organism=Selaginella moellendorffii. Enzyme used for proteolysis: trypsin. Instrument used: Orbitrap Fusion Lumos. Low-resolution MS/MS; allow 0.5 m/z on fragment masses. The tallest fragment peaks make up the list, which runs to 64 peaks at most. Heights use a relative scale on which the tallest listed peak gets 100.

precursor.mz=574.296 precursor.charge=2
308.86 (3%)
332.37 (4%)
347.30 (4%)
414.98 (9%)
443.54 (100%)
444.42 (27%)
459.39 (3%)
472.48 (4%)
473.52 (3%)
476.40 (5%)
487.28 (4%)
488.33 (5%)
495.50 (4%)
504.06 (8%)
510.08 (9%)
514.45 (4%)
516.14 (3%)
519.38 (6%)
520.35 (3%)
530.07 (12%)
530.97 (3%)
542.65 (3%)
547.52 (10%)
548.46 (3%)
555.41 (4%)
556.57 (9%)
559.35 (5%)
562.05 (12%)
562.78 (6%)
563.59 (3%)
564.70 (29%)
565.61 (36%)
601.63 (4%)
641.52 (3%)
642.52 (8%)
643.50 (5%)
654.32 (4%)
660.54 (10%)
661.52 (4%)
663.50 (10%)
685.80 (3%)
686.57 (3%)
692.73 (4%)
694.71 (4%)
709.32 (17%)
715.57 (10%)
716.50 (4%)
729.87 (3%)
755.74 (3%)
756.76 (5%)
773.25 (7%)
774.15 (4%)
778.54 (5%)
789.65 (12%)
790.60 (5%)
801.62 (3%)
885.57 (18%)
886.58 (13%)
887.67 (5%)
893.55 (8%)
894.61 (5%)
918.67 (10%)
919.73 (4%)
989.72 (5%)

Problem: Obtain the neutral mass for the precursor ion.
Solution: Neutral mass = 2 × (m/z − 1.00728) = 1146.577 Da.

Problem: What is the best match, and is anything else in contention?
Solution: TGAEELAESLK (99%)

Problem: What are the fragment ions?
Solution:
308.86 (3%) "unknown"
332.37 (4%) "unknown"
347.30 (4%) "unknown"
414.98 (9%) "unknown"
443.54 (100%) "unknown"
444.42 (27%) "unknown"
459.39 (3%) "y4-NH3"
472.48 (4%) "unknown"
473.52 (3%) "unknown"
476.40 (5%) "y4"
487.28 (4%) "unknown"
488.33 (5%) "b5"
495.50 (4%) "unknown"
504.06 (8%) "unknown"
510.08 (9%) "unknown"
514.45 (4%) "unknown"
516.14 (3%) "unknown"
519.38 (6%) "unknown"
520.35 (3%) "unknown"
530.07 (12%) "unknown"
530.97 (3%) "unknown"
542.65 (3%) "unknown"
547.52 (10%) "y5"
548.46 (3%) "y5 isotope"
555.41 (4%) "unknown"
556.57 (9%) "unknown"
559.35 (5%) "unknown"
562.05 (12%) "unknown"
562.78 (6%) "unknown"
563.59 (3%) "unknown"
564.70 (29%) "unknown"
565.61 (36%) "prec-H2O 2+"
601.63 (4%) "unknown"
641.52 (3%) "unknown"
642.52 (8%) "y6-H2O"
643.50 (5%) "unknown"
654.32 (4%) "unknown"
660.54 (10%) "y6"
661.52 (4%) "y6 isotope"
663.50 (10%) "unknown"
685.80 (3%) "unknown"
686.57 (3%) "unknown"
692.73 (4%) "unknown"
694.71 (4%) "unknown"
709.32 (17%) "unknown"
715.57 (10%) "unknown"
716.50 (4%) "unknown"
729.87 (3%) "unknown"
755.74 (3%) "unknown"
756.76 (5%) "unknown"
773.25 (7%) "unknown"
774.15 (4%) "unknown"
778.54 (5%) "unknown"
789.65 (12%) "y7"
790.60 (5%) "y7 isotope"
801.62 (3%) "b8"
885.57 (18%) "unknown"
886.58 (13%) "unknown"
887.67 (5%) "unknown"
893.55 (8%) "unknown"
894.61 (5%) "unknown"
918.67 (10%) "y8"
919.73 (4%) "y8 isotope"
989.72 (5%) "y9"

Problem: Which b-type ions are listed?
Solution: b5 and b8.

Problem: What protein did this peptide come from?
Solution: Malate dehydrogenase (SELMODRAFT_133168, D8T6P0), residues 86 to 96; the same sequence is also encoded elsewhere (other genes: 1).